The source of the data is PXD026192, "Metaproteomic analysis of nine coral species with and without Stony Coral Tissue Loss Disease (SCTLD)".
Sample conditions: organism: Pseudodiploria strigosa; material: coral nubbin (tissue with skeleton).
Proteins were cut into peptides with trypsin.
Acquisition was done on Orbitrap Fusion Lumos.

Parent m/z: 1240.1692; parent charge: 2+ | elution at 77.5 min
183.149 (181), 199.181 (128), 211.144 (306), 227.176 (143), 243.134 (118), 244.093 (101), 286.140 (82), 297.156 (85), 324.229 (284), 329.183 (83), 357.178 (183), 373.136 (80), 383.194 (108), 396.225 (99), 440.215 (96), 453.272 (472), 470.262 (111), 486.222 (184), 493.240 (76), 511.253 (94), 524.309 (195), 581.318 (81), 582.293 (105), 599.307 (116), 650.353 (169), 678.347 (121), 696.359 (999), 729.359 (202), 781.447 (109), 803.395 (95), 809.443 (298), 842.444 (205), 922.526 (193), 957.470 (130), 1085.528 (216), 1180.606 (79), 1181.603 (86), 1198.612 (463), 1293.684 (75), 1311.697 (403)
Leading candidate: AGPAVDAFIEQVLPLLEAGDIIID
Est. probability: 0.45
Not ruled out: AGPAVDAFIEQLVPLLEAGDIIID (0.30)
These differ by one swap of neighbours.
Observed mass: 2478.324 Da
Explained peaks for the leading candidate:
244.093 → internal AGD
286.140 → internal AVD
297.156 → b4
324.229 → internal LPL
357.178 → internal EQV
373.136 → internal EAGD
383.194 → internal PAVD
396.225 → b5
453.272 → internal PLLE
470.262 → internal IEQV
493.240 → b6-H2O
511.253 → b6
524.309 → internal PLLEA
582.293 → b7
729.359 → b8
842.444 → b9
1180.606 → b12-H2O
1181.603 → b12-H2O 13C
1198.612 → b12
1293.684 → b13-H2O
1311.697 → b13